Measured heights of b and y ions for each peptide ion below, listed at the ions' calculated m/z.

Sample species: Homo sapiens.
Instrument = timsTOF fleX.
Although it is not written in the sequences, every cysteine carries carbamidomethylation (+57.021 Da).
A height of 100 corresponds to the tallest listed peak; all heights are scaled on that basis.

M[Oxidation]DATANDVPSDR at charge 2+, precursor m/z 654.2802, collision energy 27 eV
263.070	31	b2
334.107	26	b3
377.178	74	y3
435.154	40	b4
474.231	100	y4
506.192	29	b5
573.299	29	y5
620.234	37	b6
688.326	39	y6
735.261	20	b7
802.369	29	y7
834.330	38	b8
873.406	14	y8
974.454	70	y9
1045.491	56	y10

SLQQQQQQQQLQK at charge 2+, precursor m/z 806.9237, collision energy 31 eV
275.171	100	y2
329.182	75	b3
388.255	51	y3
457.241	56	b4
516.314	50	y4
585.299	55	b5
644.373	39	y5
713.358	47	b6
772.431	32	y6
841.416	41	b7
900.490	57	y7
969.475	41	b8
1028.548	27	y8
1156.607	52	y9
1225.592	16	b10
1338.676	60	b11

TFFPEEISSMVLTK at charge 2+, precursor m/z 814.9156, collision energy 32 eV
249.123	69	b2
361.245	46	y3
396.192	50	b3
493.245	61	b4
622.287	41	b5
678.385	10	y6
751.330	100	b6
765.417	44	y7
864.414	43	b7
878.502	49	y8
1007.544	29	y9
1136.587	9	y10
1233.640	29	y11
1268.587	64	b11
1380.708	51	y12

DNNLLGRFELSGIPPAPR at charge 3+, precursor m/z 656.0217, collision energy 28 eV
354.214	93	y7^2+
454.272	66	y9^2+
457.204	53	b4
570.288	64	b5
698.888	86	y13^2+
715.375	42	b13^2+
755.430	100	y14^2+
811.972	90	y15^2+
868.994	64	y16^2+
1036.579	10	y10

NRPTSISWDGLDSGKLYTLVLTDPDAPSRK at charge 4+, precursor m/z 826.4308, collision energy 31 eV
385.711	100	y7^2+
443.225	68	y8^2+
487.299	49	y4
558.336	46	y5
756.400	47	b7
770.416	42	y7
885.442	25	y8
981.039	59	y18^2+
986.490	17	y9
996.495	61	b18^2+
1099.574	23	y10
1114.528	12	b10
1267.150	49	b23^2+

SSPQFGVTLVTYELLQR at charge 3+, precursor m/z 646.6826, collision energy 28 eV
303.178	31	y2
416.262	100	y3
529.346	59	y4
658.388	82	y5
804.389	100	b8
821.452	52	y6
917.473	48	b9
922.499	60	y7
1021.568	56	y8

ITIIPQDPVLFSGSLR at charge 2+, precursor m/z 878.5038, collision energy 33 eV
328.223	27	b3
441.307	83	b4
519.289	38	y5
538.360	38	b5
666.419	10	b6
779.441	36	y7
781.445	25	b7
878.498	100	b8
878.509	72	y8
975.562	5	y9
977.567	22	b9
1090.589	28	y10
1218.648	20	y11
1315.700	45	y12

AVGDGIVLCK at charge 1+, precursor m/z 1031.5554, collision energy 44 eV
420.228	43	y3
513.267	92	b6
612.335	36	b7
632.380	88	y5
689.401	63	y6
725.419	100	b8

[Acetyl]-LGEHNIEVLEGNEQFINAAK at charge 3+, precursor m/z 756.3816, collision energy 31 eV
218.150	42	y2
289.187	31	y3
403.230	100	y4
516.314	26	y5
517.767	45	y9^2+
610.799	55	y11^2+
663.382	49	y6
667.341	31	y12^2+
791.441	41	y7
876.415	19	b15^2+
920.484	16	y8
1025.497	54	b18^2+
1034.526	22	y9
1056.521	26	y19^2+
1091.548	50	y10
1176.589	23	b10
1220.591	31	y11
1333.675	31	y12

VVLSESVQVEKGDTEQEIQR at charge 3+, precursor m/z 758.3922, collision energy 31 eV
312.228	51	b3
399.260	51	b4
416.262	55	y3
452.230	63	y7^2+
528.303	43	b5
602.302	100	y10^2+
615.335	35	b6
628.348	9	b12^2+
666.823	54	y11^2+
673.363	61	y5
685.862	56	b13^2+
714.403	36	b7
716.357	34	y12^2+
780.387	39	y13^2+
802.405	51	y6
829.921	42	y14^2+
873.437	40	y15^2+
903.453	19	y7
929.457	6	b17^2+
937.958	61	y16^2+
941.530	35	b9
981.474	65	y17^2+
1038.016	81	y18^2+
1070.573	13	b10
1075.501	15	y9
1087.550	48	y19^2+
1203.596	9	y10
1332.639	26	y11
1370.716	19	b13

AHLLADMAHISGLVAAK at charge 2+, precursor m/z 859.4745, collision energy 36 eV
322.187	100	b3
388.255	48	y4
435.271	72	b4
758.477	55	y8
823.413	52	b8
895.536	60	y9
966.573	28	y10
1073.556	38	b10
1097.614	32	y11
1212.641	34	y12
1283.678	33	y13

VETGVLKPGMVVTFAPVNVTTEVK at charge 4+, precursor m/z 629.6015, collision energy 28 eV
229.118	54	b2
330.166	54	b3
387.187	54	b4
395.719	81	y7^2+
476.271	34	y4
486.256	44	b5
493.779	83	y9^2+
506.778	49	b10^2+
577.319	85	y5
599.340	43	b6
602.832	87	y11^2+
605.847	56	b12^2+
676.388	41	y6
727.435	20	b7
765.423	53	b15^2+
790.430	58	y7
881.509	29	b9
889.499	87	y8
986.552	100	y9
1057.589	63	y10
1111.618	22	b11
1311.734	64	b13

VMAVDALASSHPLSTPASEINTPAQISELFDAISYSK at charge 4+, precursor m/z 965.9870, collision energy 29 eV
234.145	36	y2
397.208	47	y3
401.222	39	b4
484.240	100	y4
516.249	46	b5
597.324	46	y5
630.311	52	y11^2+
668.361	30	y6
690.353	46	b14^2+
700.370	28	b7
740.877	36	b15^2+
771.407	33	b8
783.388	35	y7
824.922	43	b17^2+
834.928	41	y15^2+
858.439	7	b9
868.438	44	b18^2+
885.451	46	y16^2+
930.457	63	y8
932.959	25	b19^2+
945.471	23	b10
989.501	46	b20^2+
1043.541	12	y9
1046.523	59	b21^2+
1097.046	39	b22^2+
1172.583	31	y10
1259.615	21	y11
1409.700	42	b28^2+
1632.808	37	b32^2+

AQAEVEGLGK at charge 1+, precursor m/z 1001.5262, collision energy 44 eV
374.240	68	y4
400.183	62	b4
503.282	38	y5
602.351	33	y6
628.294	33	b6
685.315	44	b7
731.393	50	y7
798.399	59	b8
802.430	67	y8
855.421	100	b9